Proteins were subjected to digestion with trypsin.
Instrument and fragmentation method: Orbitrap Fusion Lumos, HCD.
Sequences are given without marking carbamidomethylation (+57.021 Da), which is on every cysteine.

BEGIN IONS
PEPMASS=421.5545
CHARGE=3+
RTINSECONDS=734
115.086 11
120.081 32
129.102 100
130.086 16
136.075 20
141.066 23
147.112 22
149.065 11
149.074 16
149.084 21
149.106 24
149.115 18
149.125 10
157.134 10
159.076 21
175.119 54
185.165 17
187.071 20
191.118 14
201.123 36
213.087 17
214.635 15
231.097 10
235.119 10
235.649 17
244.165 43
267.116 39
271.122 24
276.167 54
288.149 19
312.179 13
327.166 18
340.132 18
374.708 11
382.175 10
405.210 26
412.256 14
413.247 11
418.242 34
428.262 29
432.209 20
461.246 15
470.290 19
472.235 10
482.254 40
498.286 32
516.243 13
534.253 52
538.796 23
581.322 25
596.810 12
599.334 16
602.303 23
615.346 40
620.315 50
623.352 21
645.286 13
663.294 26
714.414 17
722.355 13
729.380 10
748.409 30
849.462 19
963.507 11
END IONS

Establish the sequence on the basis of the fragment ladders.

Precursor m/z 421.5545 at 3+ works out to 1261.642 Da neutral mass.

From the C-terminus, the y series, with water plus one proton (19.018) as its origin:
y1 175.119: +156.101 = R
y2 276.167: +101.048 = T
y4 418.242: +142.075 = possibly A + A
y? 620.315: +202.073 = a gap, perhaps A + M, or D + S
y? 748.409: +128.094 = K
y? 849.462: +101.053 = T
y? 963.507: +114.045 = N
From the final y ion to the whole peptide (MH+): 299.14 = a gap (residues unknown)

Putting the steps together: [299.14]NTK[202.073][142.075]TR. This is not a full sequence.

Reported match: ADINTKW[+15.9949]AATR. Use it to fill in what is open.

Gap 299.14 -> ADI (299.148)
Gap 202.073 -> W[+15.9949] (202.074)
Gap 142.075 -> AA (142.074)
Whole peptide: calculated 1261.641 Da, measured 1261.642.

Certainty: fairly confident, 90%
Fragment assignments: a2 159.076 | y1 175.119 | b2 187.071 | y2 276.167 | y6++ 374.708 | y4 418.242 | y8++ 482.254 | y9++ 538.796 | y5-H2O 602.303 | y5 620.315 | y6 748.409 | y7 849.462 | y8 963.507